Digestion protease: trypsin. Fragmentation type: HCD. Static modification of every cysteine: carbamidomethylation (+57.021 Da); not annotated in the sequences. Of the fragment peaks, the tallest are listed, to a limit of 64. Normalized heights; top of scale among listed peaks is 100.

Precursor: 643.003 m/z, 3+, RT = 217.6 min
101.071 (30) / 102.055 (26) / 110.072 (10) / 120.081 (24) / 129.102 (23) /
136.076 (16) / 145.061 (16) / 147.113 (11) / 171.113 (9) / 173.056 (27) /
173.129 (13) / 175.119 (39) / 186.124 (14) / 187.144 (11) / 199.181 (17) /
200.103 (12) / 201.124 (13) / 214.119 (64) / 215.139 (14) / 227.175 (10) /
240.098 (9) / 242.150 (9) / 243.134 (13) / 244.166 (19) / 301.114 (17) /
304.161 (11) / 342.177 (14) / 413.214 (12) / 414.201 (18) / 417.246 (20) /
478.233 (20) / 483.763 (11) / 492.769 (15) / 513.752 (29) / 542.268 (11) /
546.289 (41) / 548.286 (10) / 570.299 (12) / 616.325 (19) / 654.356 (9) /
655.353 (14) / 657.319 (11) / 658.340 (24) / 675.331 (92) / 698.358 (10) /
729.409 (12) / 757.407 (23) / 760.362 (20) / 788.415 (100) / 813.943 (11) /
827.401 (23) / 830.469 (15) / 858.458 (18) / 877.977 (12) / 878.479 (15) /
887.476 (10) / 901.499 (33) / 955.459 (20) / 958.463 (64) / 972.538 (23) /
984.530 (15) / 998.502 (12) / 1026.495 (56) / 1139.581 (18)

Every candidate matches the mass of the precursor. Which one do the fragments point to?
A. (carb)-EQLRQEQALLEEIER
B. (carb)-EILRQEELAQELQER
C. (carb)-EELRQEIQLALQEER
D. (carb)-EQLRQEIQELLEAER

Select A ((carb)-EQLRQEQALLEEIER). Ion matches (b and y): 22 for A, 4 for B, 5 for C and 11 for D.

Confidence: 0.99
Matched peaks:
  101.071 imm Q
  102.055 imm E
  145.061 a1
  173.056 b1
  175.119 y1
  199.181 internal-LL-CO
  200.103 internal-QA
  215.139 internal-LE-CO
  227.175 internal-LL
  242.150 internal-QL
  243.134 internal-LE
  301.114 b2
  304.161 y2
  414.201 b3
  417.246 y3
  478.233 b7++
  513.752 b8++
  542.268 internal-RQEQ
  546.289 y4
  570.299 b4
  657.319 y5-H2O
  675.331 y5
  698.358 b5
  757.407 y12++
  788.415 y6
  813.943 y13++
  827.401 b6
  877.977 y14++
  878.479 y14++ M+1
  901.499 y7
  955.459 b7
  972.538 y8
  998.502 a8
  1026.495 b8
  1139.581 b9